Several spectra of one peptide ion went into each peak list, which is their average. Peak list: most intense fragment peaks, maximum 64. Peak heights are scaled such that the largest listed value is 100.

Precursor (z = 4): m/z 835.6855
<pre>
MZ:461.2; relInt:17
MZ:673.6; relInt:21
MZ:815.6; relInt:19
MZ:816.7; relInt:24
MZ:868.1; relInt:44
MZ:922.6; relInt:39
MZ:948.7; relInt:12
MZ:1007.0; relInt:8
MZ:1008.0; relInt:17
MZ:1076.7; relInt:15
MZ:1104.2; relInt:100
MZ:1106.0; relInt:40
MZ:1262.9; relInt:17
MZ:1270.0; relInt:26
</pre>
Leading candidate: [+304.2054]-GPITTFIVEPFVPHNEEYYLNVVSDR (toss-up)
Ions assigned: 868.1 = y14^2+; 1104.2 = y18^2+; 673.6 = b4; 461.2 = b6^2+; 1262.9 = b9; 1270.0 = b19^2+; 948.7 = y8-NH3

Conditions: Sample: Arabidopsis thaliana. Peptides were fragmented with CID. Fragments were measured at unit resolution, so match them within 0.5 m/z.